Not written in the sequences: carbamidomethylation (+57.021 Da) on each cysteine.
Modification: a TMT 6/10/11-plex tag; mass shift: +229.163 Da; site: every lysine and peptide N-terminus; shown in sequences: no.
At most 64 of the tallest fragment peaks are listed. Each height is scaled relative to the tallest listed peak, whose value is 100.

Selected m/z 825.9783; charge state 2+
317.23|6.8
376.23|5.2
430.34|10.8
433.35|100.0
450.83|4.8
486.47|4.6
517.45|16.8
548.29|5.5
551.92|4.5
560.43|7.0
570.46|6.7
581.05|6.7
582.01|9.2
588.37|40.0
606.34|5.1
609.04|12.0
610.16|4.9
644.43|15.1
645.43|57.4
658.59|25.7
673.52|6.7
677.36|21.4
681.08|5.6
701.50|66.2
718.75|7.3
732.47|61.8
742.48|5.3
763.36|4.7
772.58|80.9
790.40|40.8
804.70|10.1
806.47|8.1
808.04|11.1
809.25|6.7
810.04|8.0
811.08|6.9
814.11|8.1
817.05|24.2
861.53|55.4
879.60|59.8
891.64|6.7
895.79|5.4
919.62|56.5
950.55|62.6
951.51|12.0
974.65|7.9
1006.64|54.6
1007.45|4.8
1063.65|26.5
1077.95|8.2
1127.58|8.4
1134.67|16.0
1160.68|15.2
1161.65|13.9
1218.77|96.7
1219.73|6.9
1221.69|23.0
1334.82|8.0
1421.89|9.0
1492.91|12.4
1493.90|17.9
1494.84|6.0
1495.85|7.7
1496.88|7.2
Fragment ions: 317.23 [b1]; 376.23 [y1]; 430.34 [b2]; 433.35 [y2]; 517.45 [b3]; 548.29 [y3]; 560.43 [a4]; 570.46 [b4-18]; 588.37 [b4]; 645.43 [y4]; 673.52 [a5]; 701.50 [b5]; 732.47 [y5]; 772.58 [b6]; 817.05 [precursor-18^2+]; 879.60 [y6]; 891.64 [a7]; 919.62 [b7]; 950.55 [y7]; 951.51 [y7 iso1]; 1006.64 [b8]; 1007.45 [b8 iso1]; 1063.65 [y8]; 1134.67 [y9]; 1218.77 [b10]; 1219.73 [b10 iso1]; 1221.69 [y10]; 1334.82 [y11]
Suggested sequence: SLSALAFSPDGK (confident)
PTMs: only the fixed ones
Formula: C69[13C]8H125N15[15N]2O22
Theoretical neutral mass: 1649.9394 Da
Precursor error: +1.6 ppm
From protein: WD repeat-containing protein 62 (WDR62, O43379)
Position in protein: 113-124
Order not fixed by the main ion series: none

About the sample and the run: The sample was prepared from Homo sapiens. Experimental condition: run type: fraction series; strain: Jurkat; material: cells; health: T-cell acute lymphoblastic leukemia cell line; time: 4 hours; tmt channels: vehicle (DMSO) x3, ALV1 1 µM, ALV2 1 µM; fraction: 8. Proteolysis: trypsin. Acquisition: CID on Orbitrap Fusion Lumos. The fragment scans are low resolution (about ±0.5 m/z).